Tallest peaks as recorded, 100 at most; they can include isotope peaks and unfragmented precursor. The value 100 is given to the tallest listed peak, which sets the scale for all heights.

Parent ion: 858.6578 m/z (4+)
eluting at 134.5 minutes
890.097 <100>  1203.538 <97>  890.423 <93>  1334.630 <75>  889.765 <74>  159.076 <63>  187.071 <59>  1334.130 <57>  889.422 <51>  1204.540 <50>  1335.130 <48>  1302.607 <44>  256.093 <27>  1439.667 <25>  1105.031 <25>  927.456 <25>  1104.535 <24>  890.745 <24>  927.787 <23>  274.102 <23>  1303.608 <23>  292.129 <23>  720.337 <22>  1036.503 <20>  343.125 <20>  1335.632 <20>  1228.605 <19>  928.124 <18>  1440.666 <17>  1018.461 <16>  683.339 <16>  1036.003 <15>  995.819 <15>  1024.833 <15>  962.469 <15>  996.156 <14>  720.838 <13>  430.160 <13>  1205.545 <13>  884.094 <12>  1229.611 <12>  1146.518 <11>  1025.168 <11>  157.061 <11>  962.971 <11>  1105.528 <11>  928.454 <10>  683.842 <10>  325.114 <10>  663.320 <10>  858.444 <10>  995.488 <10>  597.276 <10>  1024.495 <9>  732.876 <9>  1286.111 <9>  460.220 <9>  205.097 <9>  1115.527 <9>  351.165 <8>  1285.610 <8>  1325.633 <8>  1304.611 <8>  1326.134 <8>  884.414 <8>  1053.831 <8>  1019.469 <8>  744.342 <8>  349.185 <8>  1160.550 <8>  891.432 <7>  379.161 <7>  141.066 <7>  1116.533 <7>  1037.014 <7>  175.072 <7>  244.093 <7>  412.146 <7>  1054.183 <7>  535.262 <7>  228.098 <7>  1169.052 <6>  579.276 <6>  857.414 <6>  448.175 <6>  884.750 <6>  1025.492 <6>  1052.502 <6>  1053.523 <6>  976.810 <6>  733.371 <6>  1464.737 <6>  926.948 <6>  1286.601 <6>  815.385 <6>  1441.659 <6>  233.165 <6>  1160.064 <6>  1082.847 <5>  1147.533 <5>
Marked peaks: 157.061 is int. SS-H2O, 159.076 is a2, 175.072 is int. SS, 187.071 is b2, 205.097 is int. GF, 256.093 is b3-H2O, 274.102 is b3, 292.129 is int. SGF, 343.125 is b4-H2O, 349.185 is y3, 379.161 is int. SSGF, 430.160 is b5-H2O, 460.220 is int. PSFQ, 535.262 is y4, 597.276 is int. PSFQH, 663.320 is y5, 720.337 is y12(2+), 720.838 is y12(2+) 13C, 744.342 is int. PSFQHF, 889.422 is y7, 926.948 is y16(2+), 927.456 is y24(3+), 927.787 is y24(3+) 13C, 928.124 is y24(3+) 13C2, 928.454 is y24(3+) 13C3, 962.469 is y17(2+), 962.971 is y17(2+) 13C, 995.488 is y26(3+), 995.819 is y26(3+) 13C, 996.156 is y26(3+) 13C2, 1018.461 is y8, 1019.469 is y8 13C, 1024.495 is y27(3+), 1024.833 is y27(3+) 13C, 1025.168 is y27(3+) 13C2, 1036.003 is y18(2+), 1036.503 is y18(2+) 13C, 1037.014 is y18(2+) 13C2, 1104.535 is y19(2+), 1105.031 is y19(2+) 13C, 1105.528 is y19(2+) 13C2, 1146.518 is y9, 1203.538 is y10, 1204.540 is y10 13C, 1205.545 is y10 13C2, 1285.610 is y22(2+), 1286.111 is y22(2+) 13C, 1302.607 is y11, 1303.608 is y11 13C, 1304.611 is y11 13C2, 1325.633 is y23-NH3(2+), 1326.134 is y23-NH3(2+) 13C, 1334.130 is y23(2+), 1334.630 is y23(2+) 13C, 1335.130 is y23(2+) 13C2, 1335.632 is y23(2+) 13C3, 1439.667 is y12, 1440.666 is y12 13C, 1441.659 is y12 13C2
Peptide candidates:
1. DASSSGFLPSFQHFATQAIHVGQEPEQWSSR (prob. 99%)
Mods: none; Molecular formula: C152H219N43O49; Theoretical neutral mass: 3430.5967 Da; Explained intensity: 68%; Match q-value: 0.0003; Organism: Rattus norvegicus; Measured neutral mass: 3430.602 Da; Order not fixed by the main ion series: D1-A2, G6-F7, S10-Q12, T16-I19, P25-E26, S29-R31

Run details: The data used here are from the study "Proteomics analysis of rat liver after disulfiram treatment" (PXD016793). The sample comes from Rattus norvegicus. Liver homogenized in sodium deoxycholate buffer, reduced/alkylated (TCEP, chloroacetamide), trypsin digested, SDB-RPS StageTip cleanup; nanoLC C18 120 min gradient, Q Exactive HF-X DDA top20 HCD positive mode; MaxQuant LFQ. Sample details: strain: Sprague-Dawley; material: liver; treatment: none (standard diet alone); dose: 0 mg/kg body weight; medium: standard diet; time: 12 weeks. Digestion of the proteins employed trypsin. Method used for fragmentation: HCD.